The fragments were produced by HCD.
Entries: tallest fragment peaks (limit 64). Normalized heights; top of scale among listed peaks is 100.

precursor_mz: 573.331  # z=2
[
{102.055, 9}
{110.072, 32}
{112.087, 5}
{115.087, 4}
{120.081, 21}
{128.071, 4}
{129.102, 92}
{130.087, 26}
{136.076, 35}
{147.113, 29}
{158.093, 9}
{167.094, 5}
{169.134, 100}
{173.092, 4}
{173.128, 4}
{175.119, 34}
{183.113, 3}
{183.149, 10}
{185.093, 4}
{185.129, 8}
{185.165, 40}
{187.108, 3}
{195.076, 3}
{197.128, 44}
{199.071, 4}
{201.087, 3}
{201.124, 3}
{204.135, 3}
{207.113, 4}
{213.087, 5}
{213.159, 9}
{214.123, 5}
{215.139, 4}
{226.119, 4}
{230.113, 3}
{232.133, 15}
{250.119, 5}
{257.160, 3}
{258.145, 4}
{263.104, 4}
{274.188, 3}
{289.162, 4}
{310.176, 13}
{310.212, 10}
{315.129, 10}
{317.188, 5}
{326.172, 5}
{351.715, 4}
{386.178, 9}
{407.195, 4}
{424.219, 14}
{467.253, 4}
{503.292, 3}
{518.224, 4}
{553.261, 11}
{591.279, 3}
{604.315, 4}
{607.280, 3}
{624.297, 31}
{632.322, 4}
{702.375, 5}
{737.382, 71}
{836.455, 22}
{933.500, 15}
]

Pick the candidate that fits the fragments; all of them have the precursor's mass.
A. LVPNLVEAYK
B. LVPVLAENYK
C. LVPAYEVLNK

Answer: B
Totals of matched b and y ions: 7 for A, 11 for B and 6 for C.

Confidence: 0.99
Assigned peaks: {"147.11": "y(1)", "310.18": "y(2)", "424.22": "y(3)", "553.26": "y(4)", "624.30": "y(5)", "737.38": "y(6)", "836.46": "y(7)", "933.50": "y(8)", "467.25": "y(8)^2", "213.16": "b(2)", "310.21": "b(3)", "129.10": "y(1)-H2O", "130.09": "y(1)-NH3", "407.20": "y(3)-NH3", "185.17": "a(2)", "315.13": "int AEN", "102.06": "imm. E", "136.08": "imm. Y"}